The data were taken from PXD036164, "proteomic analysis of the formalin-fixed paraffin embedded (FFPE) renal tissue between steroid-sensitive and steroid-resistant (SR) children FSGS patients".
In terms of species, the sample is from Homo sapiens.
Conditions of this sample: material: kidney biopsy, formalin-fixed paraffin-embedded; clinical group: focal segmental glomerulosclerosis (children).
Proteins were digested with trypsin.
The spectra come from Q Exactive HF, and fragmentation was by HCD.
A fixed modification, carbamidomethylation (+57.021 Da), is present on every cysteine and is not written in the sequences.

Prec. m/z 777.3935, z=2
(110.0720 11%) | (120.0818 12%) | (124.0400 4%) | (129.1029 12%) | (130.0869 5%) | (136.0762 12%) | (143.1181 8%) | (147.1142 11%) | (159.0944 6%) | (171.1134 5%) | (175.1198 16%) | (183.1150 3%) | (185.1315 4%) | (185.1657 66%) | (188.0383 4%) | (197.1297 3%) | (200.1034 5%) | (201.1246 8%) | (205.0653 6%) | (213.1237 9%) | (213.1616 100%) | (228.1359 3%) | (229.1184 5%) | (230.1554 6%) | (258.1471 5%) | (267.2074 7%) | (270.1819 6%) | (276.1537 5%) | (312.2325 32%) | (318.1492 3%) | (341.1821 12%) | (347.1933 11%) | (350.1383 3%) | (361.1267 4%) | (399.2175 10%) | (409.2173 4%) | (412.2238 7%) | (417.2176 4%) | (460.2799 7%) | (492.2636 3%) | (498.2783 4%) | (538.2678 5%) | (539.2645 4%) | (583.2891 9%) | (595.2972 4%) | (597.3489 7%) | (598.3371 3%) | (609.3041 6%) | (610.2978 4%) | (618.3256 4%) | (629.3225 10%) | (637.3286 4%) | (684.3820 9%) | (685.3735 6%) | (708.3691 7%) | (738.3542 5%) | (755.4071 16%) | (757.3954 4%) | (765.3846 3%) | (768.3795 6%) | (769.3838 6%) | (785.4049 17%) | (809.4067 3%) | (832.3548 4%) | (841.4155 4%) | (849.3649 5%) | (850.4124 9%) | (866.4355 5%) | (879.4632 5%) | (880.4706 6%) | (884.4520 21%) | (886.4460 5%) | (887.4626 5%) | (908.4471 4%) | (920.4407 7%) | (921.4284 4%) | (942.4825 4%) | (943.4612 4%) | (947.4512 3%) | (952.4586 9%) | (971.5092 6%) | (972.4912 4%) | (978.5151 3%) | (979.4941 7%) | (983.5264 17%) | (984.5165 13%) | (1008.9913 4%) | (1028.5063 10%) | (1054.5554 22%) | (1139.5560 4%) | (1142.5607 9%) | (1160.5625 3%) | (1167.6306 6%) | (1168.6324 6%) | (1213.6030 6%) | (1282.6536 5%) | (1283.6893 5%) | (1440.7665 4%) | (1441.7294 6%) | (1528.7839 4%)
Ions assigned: 785.4049 [y7]; 175.1198 [y1]; 341.1821 [b3]; 110.0720 [immonium H]; 629.3225 [y5]; 1028.5063 [y9]; 399.2175 [y3]; 213.1237 [b2]; 1142.5607 [y10]; 583.2891 [b6]; 412.2238 [b4]; 159.0944 [immonium W]; 1213.6030 [y11]; 971.5092 [y8]; 768.3795 [prec-H2O++]; 908.4471 [b9-NH3]; 498.2783 [y4]; 185.1315 [a2]
ID: (+27.99)-LAQANGWGVMVSHR (fairly high, 90%)
Molecular formula: C67H104N22O19S; Precursor mass error: +10.0 ppm; Share of listed intensity explained: 18%; Bonds covered: 10 of 13; From protein: Alpha-enolase (ENO1, P06733); Protein positions: 359-372